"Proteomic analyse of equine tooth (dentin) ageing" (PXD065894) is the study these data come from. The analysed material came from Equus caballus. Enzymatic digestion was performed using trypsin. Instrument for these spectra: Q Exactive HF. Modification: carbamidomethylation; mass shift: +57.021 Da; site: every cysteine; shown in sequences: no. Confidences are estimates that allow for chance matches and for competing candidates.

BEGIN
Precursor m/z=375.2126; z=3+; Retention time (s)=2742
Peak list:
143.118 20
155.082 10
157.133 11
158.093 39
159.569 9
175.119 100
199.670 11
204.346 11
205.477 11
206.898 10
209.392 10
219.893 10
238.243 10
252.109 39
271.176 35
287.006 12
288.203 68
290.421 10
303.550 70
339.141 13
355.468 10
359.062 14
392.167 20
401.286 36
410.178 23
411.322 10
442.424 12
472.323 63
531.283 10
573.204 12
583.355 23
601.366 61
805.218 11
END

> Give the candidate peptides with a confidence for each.
HNSAIEALLR
Estimated confidence: confident, 99%
Other possibilities: none

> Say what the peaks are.
y1 (175.119), y2 (288.203), y4 (472.323), y5 (601.366), b2 (252.109), y1-NH3 (158.093), y3 (401.286), y2-NH3 (271.176), y5-H2O (583.355), b4 (410.178), b4-H2O (392.167), b3 (339.141)

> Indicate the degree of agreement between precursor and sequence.
We calculate m/z 375.2121, so the error is +1.3 ppm.

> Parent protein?
FAM20C golgi associated secretory pathway kinase (FAM20C, F7CLQ3), residues 244 to 253.

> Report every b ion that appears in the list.
b2, b3 and b4.